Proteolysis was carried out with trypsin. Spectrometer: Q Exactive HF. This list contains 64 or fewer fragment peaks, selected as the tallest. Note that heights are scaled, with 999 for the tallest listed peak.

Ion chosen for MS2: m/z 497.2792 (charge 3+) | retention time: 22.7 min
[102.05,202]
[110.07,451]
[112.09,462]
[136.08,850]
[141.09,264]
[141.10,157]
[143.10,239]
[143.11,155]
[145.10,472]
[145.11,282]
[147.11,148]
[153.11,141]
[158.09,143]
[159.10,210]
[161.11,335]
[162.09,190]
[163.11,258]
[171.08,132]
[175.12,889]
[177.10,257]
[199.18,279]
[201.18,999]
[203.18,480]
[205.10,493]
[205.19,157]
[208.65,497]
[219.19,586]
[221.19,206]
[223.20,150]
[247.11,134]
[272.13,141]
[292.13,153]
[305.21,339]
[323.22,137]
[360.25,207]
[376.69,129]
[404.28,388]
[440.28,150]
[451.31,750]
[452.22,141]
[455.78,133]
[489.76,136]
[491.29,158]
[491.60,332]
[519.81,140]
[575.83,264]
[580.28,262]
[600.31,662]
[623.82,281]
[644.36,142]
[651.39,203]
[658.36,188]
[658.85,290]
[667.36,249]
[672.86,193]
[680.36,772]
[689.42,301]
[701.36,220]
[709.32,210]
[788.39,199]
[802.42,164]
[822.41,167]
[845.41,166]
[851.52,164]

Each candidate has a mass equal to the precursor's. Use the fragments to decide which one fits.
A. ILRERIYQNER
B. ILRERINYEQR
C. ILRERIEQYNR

Final answer: C, ILRERIEQYNR. Totals of matched b and y ions: 5 for A, 5 for B and 9 for C.

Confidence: 99%
Explained peaks: {"102.05": "imm E", "112.09": "imm R-NH3", "136.08": "imm Y", "158.09": "y1-NH3+", "175.12": "y1+", "199.18": "a2+", "272.13": "y2-NH3+", "452.22": "y3+", "455.78": "b7++", "489.76": "y7++", "491.60": "precursor-NH3+++", "519.81": "b8++", "580.28": "y4+", "623.82": "y9-NH3++", "651.39": "b5-NH3+", "658.36": "b10++", "658.85": "b10++ isotope", "680.36": "y10-NH3++", "709.32": "y5+", "822.41": "y6+"}